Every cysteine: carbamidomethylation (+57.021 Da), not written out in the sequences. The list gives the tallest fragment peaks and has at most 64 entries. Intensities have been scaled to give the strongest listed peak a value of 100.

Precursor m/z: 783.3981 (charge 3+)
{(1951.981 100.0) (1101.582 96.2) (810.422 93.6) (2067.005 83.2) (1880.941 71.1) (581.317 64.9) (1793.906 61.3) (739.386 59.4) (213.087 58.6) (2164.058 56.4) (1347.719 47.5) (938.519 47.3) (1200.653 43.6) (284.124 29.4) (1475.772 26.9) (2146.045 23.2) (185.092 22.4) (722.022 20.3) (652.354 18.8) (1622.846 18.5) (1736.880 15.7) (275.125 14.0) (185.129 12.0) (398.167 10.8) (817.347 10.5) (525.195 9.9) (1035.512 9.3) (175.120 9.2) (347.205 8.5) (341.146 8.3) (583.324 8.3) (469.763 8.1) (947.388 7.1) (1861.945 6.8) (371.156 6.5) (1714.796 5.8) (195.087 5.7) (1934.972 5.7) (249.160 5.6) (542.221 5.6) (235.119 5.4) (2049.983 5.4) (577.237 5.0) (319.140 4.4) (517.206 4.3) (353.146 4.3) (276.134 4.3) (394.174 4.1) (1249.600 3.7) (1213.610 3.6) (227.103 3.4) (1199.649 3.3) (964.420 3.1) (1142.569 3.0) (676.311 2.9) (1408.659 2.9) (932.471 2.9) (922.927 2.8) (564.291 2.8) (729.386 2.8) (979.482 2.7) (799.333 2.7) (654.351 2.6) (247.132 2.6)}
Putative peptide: IAPDASGNFQFVYKASAPHATR
P(correct): 0.99
Alternative assignments: nothing close
Mods: none | Formula: C106H158N30O31 | Monoisotopic mass: 2347.1709 Da | Precursor mass error: +0.7 ppm | Explained intensity: 87% | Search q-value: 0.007 | Protein match: Chitin-binding protein CbpD (cbpD, Q9I589) | Position in protein: 111-132 | Protein's organism: Pseudomonas aeruginosa | Peptide ends: one end was not made by the enzyme
Identified fragments: 175.120 [y1 +R], 347.205 [y3 +AT], 581.317 [y5 +PH], 652.354 [y6 +A], 739.386 [y7 +S], 810.422 [y8 +A], 938.519 [y9 +K], 469.763 [y9^2], 1101.582 [y10 +Y], 1200.653 [y11 +V], 1347.719 [y12 +F], 1475.772 [y13 +Q], 1622.846 [y14 +F], 1736.880 [y15 +N], 1793.906 [y16 +G], 1880.941 [y17 +S], 1951.981 [y18 +A], 2067.005 [y19 +D], 2164.058 [y20 +P], 722.022 [y20^3], 185.129 [b2 +IA], 564.291 [y5-NH3], 729.386 [y13-H2O^2], 2049.983 [y19-NH3], 2146.045 [y20-H2O], 185.092 [PD-CO internal], 213.087 [PD internal], 235.119 [PH internal], 276.134 [FQ internal], 284.124 [APD internal], 319.140 [GNF internal], 371.156 [PDAS internal], 542.221 [PDASGN internal]

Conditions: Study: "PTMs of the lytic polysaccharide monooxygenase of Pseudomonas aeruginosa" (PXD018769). Sample source (organism): Pseudomonas aeruginosa. Post-translational modifications of the lytic polysaccharide monooxygenase CbpD from Pseudomonas aeruginosa were characterised by mass spectrometry. The purified protein was digested with trypsin or chymotrypsin. The sample: material: purified CbpD protein. Digestion was done with trypsin. These spectra were measured on Q Exactive.